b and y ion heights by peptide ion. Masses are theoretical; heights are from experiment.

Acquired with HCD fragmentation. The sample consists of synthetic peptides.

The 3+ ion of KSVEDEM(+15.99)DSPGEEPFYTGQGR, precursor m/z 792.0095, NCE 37
175.119 <12> [y1]
232.140 <4> [y2]
315.203 <4> [b3]
360.199 <4> [y3]
417.220 <19> [y4]
444.245 <7> [b4]
463.230 <9> [y8(2+)]
518.268 <39> [y5]
559.272 <9> [b5]
681.331 <46> [y6]
688.315 <10> [b6]
828.400 <29> [y7]
835.350 <6> [b7]
925.453 <100> [y8]
950.377 <7> [b8]
1037.409 <17> [b9]
1054.495 <23> [y9]
1183.538 <3> [y10]
1240.559 <5> [y11]
1320.526 <4> [b12]
1337.612 <9> [y12]

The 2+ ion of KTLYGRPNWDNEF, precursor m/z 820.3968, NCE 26
166.086 <4> [y1]
230.150 <12> [b2]
343.234 <8> [b3]
409.172 <9> [y3]
506.297 <8> [b4]
524.199 <3> [y4]
616.315 <27> [b10(2+)]
673.336 <21> [b11(2+)]
710.278 <4> [y5]
719.420 <20> [b6]
737.857 <100> [b12(2+)]
921.374 <14> [y7]
930.516 <6> [b8]
1116.595 <7> [b9]
1134.496 <25> [y9]
1231.622 <14> [b10]
1297.560 <20> [y10]
1345.665 <5> [b11]
1410.644 <18> [y11]
1511.691 <14> [y12]

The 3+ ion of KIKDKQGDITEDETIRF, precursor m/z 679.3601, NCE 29
166.086 <27> [y1]
242.186 <17> [b2]
322.187 <17> [y2]
370.281 <6> [b3]
371.235 <11> [b6(2+)]
399.745 <5> [b7(2+)]
435.271 <11> [y3]
457.259 <63> [b8(2+)]
485.308 <9> [b4]
513.801 <69> [b9(2+)]
536.319 <33> [y4]
564.325 <46> [b10(2+)]
613.403 <5> [b5]
628.846 <30> [b11(2+)]
665.362 <53> [y5]
686.359 <26> [b12(2+)]
712.339 <4> [y12(2+)]
750.881 <10> [b13(2+)]
776.386 <21> [y13(2+)]
780.389 <75> [y6]
833.900 <30> [y14(2+)]
897.947 <100> [y15(2+)]
909.431 <71> [y7]
913.510 <12> [b8]
954.489 <51> [y16(2+)]
1010.479 <84> [y8]
1026.594 <10> [b9]
1123.563 <21> [y9]
1238.590 <5> [y10]
1295.611 <10> [y11]

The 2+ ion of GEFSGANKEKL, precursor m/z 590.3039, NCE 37
132.102 <8> [y1]
187.071 <100> [b2]
260.197 <32> [y2]
316.192 <1> [y5(2+)]
334.140 <21> [b3]
351.711 <2> [y6(2+)]
380.222 <11> [y7(2+)]
389.239 <10> [y3]
421.172 <5> [b4]
423.738 <25> [y8(2+)]
478.193 <2> [b5]
497.272 <17> [y9(2+)]
517.334 <20> [y4]
524.757 <1> [b10(2+)]
549.230 <2> [b6]
561.793 <1> [y10(2+)]
631.377 <16> [y5]
663.273 <1> [b7]
702.414 <9> [y6]
759.436 <41> [y7]
791.368 <1> [b8]
846.468 <59> [y8]
920.411 <6> [b9]
993.536 <17> [y9]
1048.506 <1> [b10]

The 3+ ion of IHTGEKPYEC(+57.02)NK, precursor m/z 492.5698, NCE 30
147.113 <8> [y1]
251.150 <61> [b2]
352.198 <9> [b3]
405.676 <36> [y6(2+)]
421.186 <8> [y3]
469.724 <11> [y7(2+)]
538.262 <8> [b5]
550.229 <11> [y4]
562.756 <14> [y9(2+)]
613.280 <100> [y10(2+)]
665.298 <5> [b11(2+)]
681.809 <17> [y11(2+)]
713.292 <14> [y5]
810.345 <45> [y6]

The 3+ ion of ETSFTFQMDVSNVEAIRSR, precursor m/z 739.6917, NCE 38
175.119 <48> [y1]
262.151 <13> [y2]
516.283 <20> [y9(2+)]
565.817 <100> [y10(2+)]
602.373 <13> [y5]
623.331 <22> [y11(2+)]
688.851 <39> [y12(2+)]
731.416 <5> [y6]
752.880 <36> [y13(2+)]
826.415 <59> [y14(2+)]
876.939 <43> [y15(2+)]
993.989 <18> [y17(2+)]
1031.559 <7> [y9]

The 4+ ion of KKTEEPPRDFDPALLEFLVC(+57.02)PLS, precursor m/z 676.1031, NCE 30
106.050 <10> [y1]
129.102 <5> [b2(2+)]
219.134 <4> [y2]
257.197 <2> [b2]
316.187 <40> [y3]
448.558 <1> [b11(3+)]
476.217 <20> [y4]
480.909 <5> [b12(3+)]
504.588 <5> [b13(3+)]
541.285 <1> [b9(2+)]
542.282 <7> [b14(3+)]
575.286 <3> [y5]
579.977 <7> [b15(3+)]
616.330 <4> [b5]
622.991 <18> [b16(3+)]
672.014 <12> [b17(3+)]
672.333 <34> [b11(2+)]
688.370 <3> [y6]
709.709 <12> [b18(3+)]
720.859 <5> [b12(2+)]
742.732 <6> [b19(3+)]
756.378 <77> [b13(2+)]
796.075 <3> [b20(3+)]
812.920 <100> [b14(2+)]
835.438 <4> [y7]
869.462 <25> [b15(2+)]
933.983 <45> [b16(2+)]
946.485 <1> [y16(2+)]
964.481 <1> [y8]
1007.518 <26> [b17(2+)]
1064.060 <14> [b18(2+)]
1113.594 <7> [b19(2+)]
1193.609 <1> [b20(2+)]
1343.659 <1> [b11]

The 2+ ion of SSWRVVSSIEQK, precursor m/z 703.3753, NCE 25
147.113 <42> [y1]
275.171 <63> [y2]
404.214 <9> [y3]
566.293 <6> [b10(2+)]
630.323 <5> [b11(2+)]
691.362 <10> [y6]
715.389 <28> [b6]
802.421 <9> [b7]
889.453 <18> [b8]
1002.537 <52> [b9]
1131.579 <100> [b10]
1259.638 <45> [b11]